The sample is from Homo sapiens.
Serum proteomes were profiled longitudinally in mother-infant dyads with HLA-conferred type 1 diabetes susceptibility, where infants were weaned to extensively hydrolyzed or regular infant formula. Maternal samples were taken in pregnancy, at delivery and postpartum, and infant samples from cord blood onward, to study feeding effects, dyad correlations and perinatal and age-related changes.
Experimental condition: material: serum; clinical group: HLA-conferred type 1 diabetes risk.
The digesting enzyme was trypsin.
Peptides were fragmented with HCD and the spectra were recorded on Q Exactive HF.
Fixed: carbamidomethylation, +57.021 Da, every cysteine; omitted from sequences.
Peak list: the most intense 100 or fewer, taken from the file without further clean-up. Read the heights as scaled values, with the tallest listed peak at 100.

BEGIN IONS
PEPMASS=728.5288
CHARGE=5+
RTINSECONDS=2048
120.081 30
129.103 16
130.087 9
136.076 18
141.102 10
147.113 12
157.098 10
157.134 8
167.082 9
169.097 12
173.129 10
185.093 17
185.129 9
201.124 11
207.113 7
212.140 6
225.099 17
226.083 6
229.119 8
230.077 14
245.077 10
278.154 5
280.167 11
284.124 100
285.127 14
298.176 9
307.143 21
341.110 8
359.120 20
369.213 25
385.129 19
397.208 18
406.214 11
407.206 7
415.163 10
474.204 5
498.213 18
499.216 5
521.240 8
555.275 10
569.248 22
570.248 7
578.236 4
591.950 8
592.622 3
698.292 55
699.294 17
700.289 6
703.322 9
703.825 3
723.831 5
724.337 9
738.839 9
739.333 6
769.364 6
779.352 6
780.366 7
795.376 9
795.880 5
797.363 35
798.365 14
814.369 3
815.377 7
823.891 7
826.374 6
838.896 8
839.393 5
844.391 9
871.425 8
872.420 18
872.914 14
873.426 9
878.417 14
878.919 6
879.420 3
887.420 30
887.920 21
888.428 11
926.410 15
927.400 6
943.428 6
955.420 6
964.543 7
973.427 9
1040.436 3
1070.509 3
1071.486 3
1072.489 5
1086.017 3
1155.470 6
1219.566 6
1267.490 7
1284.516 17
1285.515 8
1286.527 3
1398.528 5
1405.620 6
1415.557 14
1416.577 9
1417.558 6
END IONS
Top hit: SHCIAEVENDEMPADLPSLAADFVESK[Hex]DVCK - 90%
Calculated monoisotopic mass: 3637.6110 Da
Mass error: -0.9 ppm
Intensity explained: 56%
Observed mass: 3637.608 Da
Peak assignments:
120.081	imm. F
129.103	y1-H2O
130.087	y1-NH3
147.113	y1
225.099	b2
280.167	internal LPS-H2O
284.124	internal PAD
285.127	internal PAD 13C
298.176	internal LPS
307.143	y2
341.110	internal END-H2O
359.120	internal END
369.213	internal PSLA
385.129	b3
397.208	internal PADL
406.214	y3
415.163	internal MPAD
474.204	internal CIAE
498.213	b4
499.216	b4 13C
521.240	y4
555.275	internal PSLAAD
569.248	b5
570.248	b5 13C
578.236	b10²⁺
698.292	b6
699.294	b6 13C
769.364	a7
779.352	b7-H2O
797.363	b7
798.365	b7 13C
926.410	b8
1040.436	b9
1155.470	b10
1267.490	b11-NH3
1284.516	b11
1285.515	b11 13C
1286.527	b11 13C2
1398.528	b12-NH3
1405.620	b26-H2O²⁺
1415.557	b12